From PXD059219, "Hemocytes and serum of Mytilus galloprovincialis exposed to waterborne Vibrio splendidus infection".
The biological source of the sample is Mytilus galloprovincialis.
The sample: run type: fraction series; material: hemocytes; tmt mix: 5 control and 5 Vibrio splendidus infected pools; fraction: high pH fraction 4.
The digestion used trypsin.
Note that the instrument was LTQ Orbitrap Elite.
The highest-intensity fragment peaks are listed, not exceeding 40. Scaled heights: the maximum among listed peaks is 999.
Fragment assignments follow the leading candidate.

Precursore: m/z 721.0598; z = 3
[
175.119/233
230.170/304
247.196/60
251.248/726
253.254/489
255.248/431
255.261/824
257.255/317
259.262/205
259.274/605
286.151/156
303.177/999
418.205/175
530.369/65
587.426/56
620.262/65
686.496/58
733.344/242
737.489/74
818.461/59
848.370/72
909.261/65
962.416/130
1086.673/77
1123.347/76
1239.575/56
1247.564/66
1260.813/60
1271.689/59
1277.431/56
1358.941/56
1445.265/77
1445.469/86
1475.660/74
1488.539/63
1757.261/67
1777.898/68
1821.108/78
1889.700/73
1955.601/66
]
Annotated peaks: 175.119 y1 +R | 303.177 y2 +Q | 418.205 y3 +D | 620.262 y5 +SD | 733.344 y6 +L | 848.370 y7 +D | 962.416 y8 +N | 1475.660 y13 | 587.426 b1 +[TMT6plex]-K[TMT6plex] | 686.496 b2 +V | 1086.673 b6 | 286.151 y2-NH3 | 230.170 cleaved tag
Assignment: [TMT6plex]-K[TMT6plex]VQTGNINDLSDDQR
Confidence: near certain
Chemical formula: C84[13C]8H155N25[15N]2O32; Mass error: +1.6 ppm; Bond coverage: 10 of 14; Protein match: phenylalanine--tRNA ligase (MGAL_10B027960, A0A8B6EBF2); Neutral mass: 2160.158 Da